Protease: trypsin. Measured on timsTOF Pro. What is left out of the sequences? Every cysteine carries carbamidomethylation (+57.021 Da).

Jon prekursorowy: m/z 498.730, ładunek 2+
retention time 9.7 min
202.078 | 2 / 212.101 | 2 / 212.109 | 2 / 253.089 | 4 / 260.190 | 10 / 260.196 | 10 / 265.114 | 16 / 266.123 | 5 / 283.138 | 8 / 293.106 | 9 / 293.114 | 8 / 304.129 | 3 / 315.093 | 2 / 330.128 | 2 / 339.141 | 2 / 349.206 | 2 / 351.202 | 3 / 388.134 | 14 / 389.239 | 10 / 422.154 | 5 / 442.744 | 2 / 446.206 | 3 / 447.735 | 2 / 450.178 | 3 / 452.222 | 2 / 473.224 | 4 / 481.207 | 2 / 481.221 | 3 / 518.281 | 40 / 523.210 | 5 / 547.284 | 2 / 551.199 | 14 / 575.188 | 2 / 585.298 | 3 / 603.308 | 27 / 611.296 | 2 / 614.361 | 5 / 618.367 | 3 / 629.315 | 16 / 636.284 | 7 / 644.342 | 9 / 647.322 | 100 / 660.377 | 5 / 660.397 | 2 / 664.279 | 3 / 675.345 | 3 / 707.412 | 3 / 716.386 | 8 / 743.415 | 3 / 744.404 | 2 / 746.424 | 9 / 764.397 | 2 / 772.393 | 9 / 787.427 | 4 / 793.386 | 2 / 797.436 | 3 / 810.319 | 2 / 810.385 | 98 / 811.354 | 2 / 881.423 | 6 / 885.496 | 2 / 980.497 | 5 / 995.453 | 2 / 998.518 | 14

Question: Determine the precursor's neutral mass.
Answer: With 1.00728 as the proton mass, (m/z − 1.00728) × 2 = 995.445 Da.

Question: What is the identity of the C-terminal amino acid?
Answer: The residue is lysine (K).

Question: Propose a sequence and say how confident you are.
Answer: DAYEEEIK
P(correct): 0.99

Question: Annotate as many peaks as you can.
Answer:
- 260.196: y2
- 389.239: y3
- 518.281: y4
- 647.322: y5
- 810.385: y6
- 881.423: y7
- 629.315: y5-H2O
- 293.114: YE internal
- 388.134: EEE internal
- 422.154: YEE internal
- 551.199: YEEE internal

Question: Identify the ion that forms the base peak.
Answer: That peak, m/z 647.322, is y5: the last 5 residues (EEEIK), charge 1+.

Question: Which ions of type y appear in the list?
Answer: y2, y3, y4, y5, y6 and y7.

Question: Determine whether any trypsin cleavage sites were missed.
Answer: None.